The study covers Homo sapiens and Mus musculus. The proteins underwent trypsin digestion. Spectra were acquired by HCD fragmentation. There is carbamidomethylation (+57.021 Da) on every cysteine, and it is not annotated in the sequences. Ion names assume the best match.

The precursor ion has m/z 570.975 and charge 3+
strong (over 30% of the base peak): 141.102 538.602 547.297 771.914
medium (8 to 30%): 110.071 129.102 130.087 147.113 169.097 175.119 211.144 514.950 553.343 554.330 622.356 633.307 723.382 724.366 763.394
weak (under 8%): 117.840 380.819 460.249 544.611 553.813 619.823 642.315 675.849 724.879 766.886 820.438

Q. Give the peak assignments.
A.
- 147.113: y(1) +K
- 622.356: y(10)^2
- 723.382: y(12)^2 +SD
- 771.914: y(13)^2 +P
- 820.438: y(14)^2 +P
- 547.297: y(14)^3
- 169.097: b(2) +AP
- 724.366: b(7)
- 675.849: b(12)^2
- 129.102: y(1)-H2O
- 130.087: y(1)-NH3
- 763.394: y(13)-NH3^2
- 141.102: a(2)

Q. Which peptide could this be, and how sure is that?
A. APPSDKQDRINQTIK
Assignment confidence: 0.99